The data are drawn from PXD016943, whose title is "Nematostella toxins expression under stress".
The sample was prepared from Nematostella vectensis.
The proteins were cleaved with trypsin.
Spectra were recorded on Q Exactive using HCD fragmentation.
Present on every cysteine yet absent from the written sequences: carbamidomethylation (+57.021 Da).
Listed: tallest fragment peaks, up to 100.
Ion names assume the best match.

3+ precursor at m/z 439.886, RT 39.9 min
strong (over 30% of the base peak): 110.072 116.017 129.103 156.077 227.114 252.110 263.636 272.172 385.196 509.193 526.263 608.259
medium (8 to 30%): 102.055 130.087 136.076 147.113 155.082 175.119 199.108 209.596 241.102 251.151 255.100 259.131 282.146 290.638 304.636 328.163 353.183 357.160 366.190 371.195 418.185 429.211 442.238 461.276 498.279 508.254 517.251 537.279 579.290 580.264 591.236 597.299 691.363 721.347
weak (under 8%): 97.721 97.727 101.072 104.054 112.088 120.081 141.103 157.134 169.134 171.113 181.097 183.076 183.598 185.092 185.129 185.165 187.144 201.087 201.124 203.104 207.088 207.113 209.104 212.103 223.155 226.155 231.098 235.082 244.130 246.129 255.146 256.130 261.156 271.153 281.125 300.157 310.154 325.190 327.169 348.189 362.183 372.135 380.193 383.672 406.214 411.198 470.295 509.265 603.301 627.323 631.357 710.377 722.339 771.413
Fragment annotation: H immonium (110.072) | y1 (156.077) | LA-28 internal (157.134) | PT-28 internal (171.113) | PT-18 internal (181.097) | TT-18 internal (185.092) | LA internal (185.129) | PT internal (199.108) | TT internal (203.104) | y2-18 (209.104) | NP internal (212.103) | y2 (227.114) | b2-17 (235.082) | b2 (252.110) | b4^2+ (255.100) | y5^2+ (263.636) | PTT-18 internal (282.146) | PTT internal (300.157) | b5^2+ (304.636) | y3-18 (310.154) | y3 (328.163) | PCV internal (357.160) | APTT internal (371.195) | NPC internal (372.135) | y4-18 (411.198) | y4 (429.211) | y5-18 (508.254) | b4 (509.193) | y5 (526.263) | y6-18 (579.290) | a5 (580.264) | b5-17 (591.236) | y6 (597.299) | b5 (608.259) | b6 (721.347)
Match: HNPCVLAPTTAH (near certain)
Molecular formula: C56H88N18O17S
Theoretical neutral mass: 1316.6296 Da
Backbone bonds with an ion: 9 of 11
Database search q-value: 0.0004
Cleavage: one end was not made by the enzyme